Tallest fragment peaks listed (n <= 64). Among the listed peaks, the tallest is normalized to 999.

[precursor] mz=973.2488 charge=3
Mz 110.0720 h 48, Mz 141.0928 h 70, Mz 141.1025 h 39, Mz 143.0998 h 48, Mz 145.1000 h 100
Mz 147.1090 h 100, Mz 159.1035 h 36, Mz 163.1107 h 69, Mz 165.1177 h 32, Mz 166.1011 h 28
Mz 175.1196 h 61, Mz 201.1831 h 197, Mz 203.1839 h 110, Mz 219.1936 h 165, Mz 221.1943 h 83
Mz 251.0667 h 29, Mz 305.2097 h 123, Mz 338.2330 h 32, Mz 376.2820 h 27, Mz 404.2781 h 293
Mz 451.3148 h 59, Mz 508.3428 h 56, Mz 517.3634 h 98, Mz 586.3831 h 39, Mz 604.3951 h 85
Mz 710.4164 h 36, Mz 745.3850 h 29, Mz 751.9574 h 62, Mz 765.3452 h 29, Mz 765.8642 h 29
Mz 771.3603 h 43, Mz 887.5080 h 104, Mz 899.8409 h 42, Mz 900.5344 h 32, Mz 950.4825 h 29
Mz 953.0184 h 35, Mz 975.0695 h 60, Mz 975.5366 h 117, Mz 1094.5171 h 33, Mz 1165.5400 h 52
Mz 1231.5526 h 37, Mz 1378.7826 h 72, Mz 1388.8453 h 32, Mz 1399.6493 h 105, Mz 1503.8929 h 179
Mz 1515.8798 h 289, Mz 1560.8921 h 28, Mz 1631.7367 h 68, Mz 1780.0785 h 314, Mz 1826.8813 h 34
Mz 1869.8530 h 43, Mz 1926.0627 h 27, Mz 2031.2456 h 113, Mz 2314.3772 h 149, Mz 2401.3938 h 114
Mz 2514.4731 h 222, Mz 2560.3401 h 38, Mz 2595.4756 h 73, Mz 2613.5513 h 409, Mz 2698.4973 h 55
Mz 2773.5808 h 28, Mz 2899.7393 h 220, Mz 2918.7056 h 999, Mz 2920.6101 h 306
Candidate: (itraq8)-VLSPADK(itraq8)TNVK(itraq8)AAW(ox)GK(itraq8)
Probability: 0.40
Also possible: nothing close
Ion assignments: 451.3148 y1, 508.3428 y2, 710.4164 y3, 2031.2456 y10, 2314.3772 y13, 2401.3938 y14, 2514.4731 y15, 404.2781 b1, 517.3634 b2, 604.3951 b3, 887.5080 b6, 586.3831 b3-H2O, 376.2820 a1, 305.2097 intact tag

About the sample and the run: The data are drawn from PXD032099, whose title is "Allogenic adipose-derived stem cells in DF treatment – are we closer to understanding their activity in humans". Organism: Homo sapiens. Conditions of this sample: material: wound scraping; clinical group: neuropathic diabetic foot ulcer. The proteins were cleaved with trypsin. Measured on Q Exactive. Fragments with a clear isotope pattern were recalculated as singly charged ions.